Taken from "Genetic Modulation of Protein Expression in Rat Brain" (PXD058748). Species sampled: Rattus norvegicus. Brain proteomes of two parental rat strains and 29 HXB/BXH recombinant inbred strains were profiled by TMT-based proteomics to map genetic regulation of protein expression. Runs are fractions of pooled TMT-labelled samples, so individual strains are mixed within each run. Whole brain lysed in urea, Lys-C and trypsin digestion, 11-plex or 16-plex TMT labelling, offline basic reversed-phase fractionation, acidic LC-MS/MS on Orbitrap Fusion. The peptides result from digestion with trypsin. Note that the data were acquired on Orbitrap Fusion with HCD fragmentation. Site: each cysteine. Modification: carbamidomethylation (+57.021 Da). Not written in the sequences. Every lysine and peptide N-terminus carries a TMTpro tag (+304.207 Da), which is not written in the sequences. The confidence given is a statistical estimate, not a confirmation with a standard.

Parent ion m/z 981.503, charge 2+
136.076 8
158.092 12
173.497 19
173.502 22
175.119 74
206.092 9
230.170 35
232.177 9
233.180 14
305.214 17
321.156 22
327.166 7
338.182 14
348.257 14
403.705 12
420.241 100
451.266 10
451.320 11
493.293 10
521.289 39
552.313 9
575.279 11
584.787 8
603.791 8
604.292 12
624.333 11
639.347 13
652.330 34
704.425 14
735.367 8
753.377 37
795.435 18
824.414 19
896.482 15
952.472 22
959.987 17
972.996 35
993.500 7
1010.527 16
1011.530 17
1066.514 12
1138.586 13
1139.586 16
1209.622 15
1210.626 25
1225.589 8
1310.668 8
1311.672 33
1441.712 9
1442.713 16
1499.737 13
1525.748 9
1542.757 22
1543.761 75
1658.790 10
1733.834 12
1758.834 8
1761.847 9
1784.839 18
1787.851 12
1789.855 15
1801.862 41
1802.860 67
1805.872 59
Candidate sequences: {"DTMTAQNTGVSTLYR": "confident"}
Modified residues: only the fixed ones | Matched intensity: 48% | Cleavages seen: 13 of 14 | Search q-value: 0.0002
Peaks accounted for: {"y1 +R": 175.119, "y2 +Y": 338.182, "y3 +L": 451.266, "y4 +T": 552.313, "y5 +S": 639.347, "y7 +GV": 795.435, "y8 +T": 896.482, "y9 +N": 1010.527, "y10 +Q": 1138.586, "y11 +A": 1209.622, "y12 +T": 1310.668, "y13 +M": 1441.712, "y14 +T": 1542.757, "b1 +D": 420.241, "b2 +T": 521.289, "b3 +M": 652.330, "b4 +T": 753.377, "b5 +A": 824.414, "b6 +Q": 952.472, "b7 +N": 1066.514, "y1-NH3": 158.092, "y2-NH3": 321.156, "y9-NH3": 993.500, "b4-H2O": 735.367, "a2": 493.293, "a3": 624.333, "imm Y": 136.076, "cleaved tag": 305.214, "y9 isotope": 1011.530, "y10 isotope": 1139.586}